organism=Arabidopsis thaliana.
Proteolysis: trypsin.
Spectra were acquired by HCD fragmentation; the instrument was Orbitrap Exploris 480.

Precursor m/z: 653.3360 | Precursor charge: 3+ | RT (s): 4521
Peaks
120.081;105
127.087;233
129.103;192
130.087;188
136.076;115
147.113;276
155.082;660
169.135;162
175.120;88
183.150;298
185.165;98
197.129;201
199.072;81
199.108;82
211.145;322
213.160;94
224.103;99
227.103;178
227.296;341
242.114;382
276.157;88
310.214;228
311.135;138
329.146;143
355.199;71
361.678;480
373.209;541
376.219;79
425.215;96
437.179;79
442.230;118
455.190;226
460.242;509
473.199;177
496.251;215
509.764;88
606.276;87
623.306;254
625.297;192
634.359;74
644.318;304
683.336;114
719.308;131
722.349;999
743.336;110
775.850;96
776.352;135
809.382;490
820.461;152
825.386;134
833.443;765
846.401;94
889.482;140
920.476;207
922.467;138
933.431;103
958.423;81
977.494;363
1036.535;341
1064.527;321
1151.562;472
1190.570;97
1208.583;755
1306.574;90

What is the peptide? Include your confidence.
VPLPSSAPASELSPEAYSR (confidence 0.99)

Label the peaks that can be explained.
y6 at 722.349, y7 at 809.382, y6++ at 361.678, b11 at 1036.535, b3 at 310.214, y4 at 496.251, b2 at 197.129, y5 at 625.297, a2 at 169.135, b9 at 820.461, b10-H2O at 889.482, y8 at 922.467, imm(Y) at 136.076, y3 at 425.215, y1 at 175.120, b7-H2O at 634.359

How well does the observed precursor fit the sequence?
The error is +3.5 ppm, given a calculated m/z of 653.3337.

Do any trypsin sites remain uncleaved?
Zero missed sites.

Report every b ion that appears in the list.
b2, b3, b9 and b11.